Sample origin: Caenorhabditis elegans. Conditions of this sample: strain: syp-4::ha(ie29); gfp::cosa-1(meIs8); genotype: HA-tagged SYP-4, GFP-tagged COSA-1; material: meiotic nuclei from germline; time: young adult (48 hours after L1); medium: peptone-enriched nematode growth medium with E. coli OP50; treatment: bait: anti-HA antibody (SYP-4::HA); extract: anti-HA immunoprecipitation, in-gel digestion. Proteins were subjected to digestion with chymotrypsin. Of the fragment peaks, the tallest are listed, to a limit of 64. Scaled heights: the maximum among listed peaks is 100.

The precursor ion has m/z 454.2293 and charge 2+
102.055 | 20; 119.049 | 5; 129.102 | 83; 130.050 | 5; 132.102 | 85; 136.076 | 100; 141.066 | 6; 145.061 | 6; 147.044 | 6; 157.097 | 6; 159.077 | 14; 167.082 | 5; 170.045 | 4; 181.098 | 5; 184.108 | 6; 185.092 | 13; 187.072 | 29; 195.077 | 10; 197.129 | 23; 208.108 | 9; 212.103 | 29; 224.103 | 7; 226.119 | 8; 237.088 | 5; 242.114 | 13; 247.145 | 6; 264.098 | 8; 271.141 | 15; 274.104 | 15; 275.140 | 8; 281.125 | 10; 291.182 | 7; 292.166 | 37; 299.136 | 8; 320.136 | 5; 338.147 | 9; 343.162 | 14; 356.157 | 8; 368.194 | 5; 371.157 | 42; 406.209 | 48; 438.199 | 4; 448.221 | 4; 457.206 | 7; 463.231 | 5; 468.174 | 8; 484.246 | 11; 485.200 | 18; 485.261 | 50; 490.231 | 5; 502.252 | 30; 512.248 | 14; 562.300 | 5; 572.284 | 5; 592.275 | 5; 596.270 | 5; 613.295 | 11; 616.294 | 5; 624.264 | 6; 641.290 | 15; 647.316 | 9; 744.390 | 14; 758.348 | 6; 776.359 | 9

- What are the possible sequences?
  YKNPSGEL - confident, 99%

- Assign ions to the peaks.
  102.055 (immonium E) | 132.102 (y1) | 136.076 (immonium Y) | 224.103 (int. PSG-H2O) | 242.114 (int. PSG) | 274.104 (int. SGE) | 275.140 (b2-NH3) | 281.125 (int. NPS-H2O) | 292.166 (b2) | 299.136 (int. NPS) | 356.157 (int. NPSG) | 371.157 (int. PSGE) | 406.209 (b3) | 484.246 (y5-H2O) | 502.252 (y5) | 572.284 (b5-H2O) | 616.294 (y6) | 647.316 (b6) | 744.390 (y7) | 758.348 (b7-H2O) | 776.359 (b7)